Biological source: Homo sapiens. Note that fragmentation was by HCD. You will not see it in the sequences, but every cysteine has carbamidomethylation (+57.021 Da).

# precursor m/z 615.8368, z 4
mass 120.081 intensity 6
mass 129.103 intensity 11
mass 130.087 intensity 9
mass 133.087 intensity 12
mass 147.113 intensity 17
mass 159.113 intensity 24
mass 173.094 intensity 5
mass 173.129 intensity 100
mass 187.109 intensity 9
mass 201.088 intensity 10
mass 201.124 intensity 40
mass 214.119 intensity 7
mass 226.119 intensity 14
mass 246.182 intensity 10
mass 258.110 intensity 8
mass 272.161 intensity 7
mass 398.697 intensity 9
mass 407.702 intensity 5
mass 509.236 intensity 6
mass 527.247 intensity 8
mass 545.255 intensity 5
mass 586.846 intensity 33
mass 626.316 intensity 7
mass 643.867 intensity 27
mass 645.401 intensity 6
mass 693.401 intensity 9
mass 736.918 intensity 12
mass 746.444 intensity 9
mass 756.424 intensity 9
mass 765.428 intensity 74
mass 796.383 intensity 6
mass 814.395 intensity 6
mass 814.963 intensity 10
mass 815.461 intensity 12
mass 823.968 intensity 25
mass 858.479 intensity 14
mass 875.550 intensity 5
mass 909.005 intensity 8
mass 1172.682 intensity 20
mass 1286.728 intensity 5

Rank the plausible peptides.
SLAEGSVTSVGSVNPAENFRVLVK
Chance of being right: 99%
Lower-ranked matches: none close

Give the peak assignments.
a2 at 173.129, y14^2 at 765.428, b2 at 201.124, y10^2 at 586.846, y11^2 at 643.867, int. SV-CO at 159.113, y10 at 1172.682, y1 at 147.113, y16^2 at 858.479, y13^2 at 736.918, y15^2 iso1 at 815.461, y1-H2O at 129.103, y15^2 at 814.963, y2 at 246.182, int. AE at 201.088, int. SV at 187.109, y1-NH3 at 130.087, y12^2 at 693.401, y14-H2O^2 at 756.424, int. AEG at 258.110, b6-H2O at 527.247, y17^2 at 909.005, b7-H2O at 626.316, b3 at 272.161, int. VN at 214.119, b9-H2O at 814.395, immonium F at 120.081, b6 at 545.255, int. AE-CO at 173.094, y11 at 1286.728, y7 at 875.550

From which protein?
X-ray repair cross-complementing protein 5 (XRCC5, P13010), residues 580 to 603.

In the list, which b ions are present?
b2, b3 and b6.